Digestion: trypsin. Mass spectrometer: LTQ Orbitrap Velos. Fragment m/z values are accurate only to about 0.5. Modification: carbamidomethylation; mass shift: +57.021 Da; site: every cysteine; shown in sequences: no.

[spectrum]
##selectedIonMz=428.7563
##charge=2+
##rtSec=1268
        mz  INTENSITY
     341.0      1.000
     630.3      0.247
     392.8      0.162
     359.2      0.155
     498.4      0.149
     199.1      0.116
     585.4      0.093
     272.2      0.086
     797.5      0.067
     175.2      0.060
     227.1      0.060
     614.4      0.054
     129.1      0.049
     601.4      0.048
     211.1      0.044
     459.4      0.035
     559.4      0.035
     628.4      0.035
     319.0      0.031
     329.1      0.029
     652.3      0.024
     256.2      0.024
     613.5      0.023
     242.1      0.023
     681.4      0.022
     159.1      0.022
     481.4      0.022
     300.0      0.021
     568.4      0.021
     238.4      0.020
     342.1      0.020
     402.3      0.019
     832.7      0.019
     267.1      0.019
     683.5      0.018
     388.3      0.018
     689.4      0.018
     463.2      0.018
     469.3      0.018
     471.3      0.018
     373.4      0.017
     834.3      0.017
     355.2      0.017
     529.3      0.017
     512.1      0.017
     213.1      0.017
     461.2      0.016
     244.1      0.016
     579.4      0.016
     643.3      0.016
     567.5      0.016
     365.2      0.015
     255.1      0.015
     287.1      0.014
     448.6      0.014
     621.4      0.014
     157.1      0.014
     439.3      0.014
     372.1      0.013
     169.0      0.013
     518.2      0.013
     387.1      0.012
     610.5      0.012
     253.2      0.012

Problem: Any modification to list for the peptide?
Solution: No reportable modification.

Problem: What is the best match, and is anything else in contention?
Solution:
1. RVIESPR | 90%

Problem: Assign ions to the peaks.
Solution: 129.1: a1; 175.2: y1; 256.2: b2; 272.2: y2; 359.2: y3; 481.4: b4-NH3; 498.4: b4; 568.4: b5-NH3; 585.4: b5; 601.4: y5

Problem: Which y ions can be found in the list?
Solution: y1, y2, y3 and y5.

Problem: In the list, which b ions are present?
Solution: b2, b4 and b5.

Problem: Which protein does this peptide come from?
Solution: T-complex protein 1 subunit gamma (CGC20_17870, A0A504XQJ1), residues 233 to 239 (shared; other genes: 2).

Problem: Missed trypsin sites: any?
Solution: 1: after R1.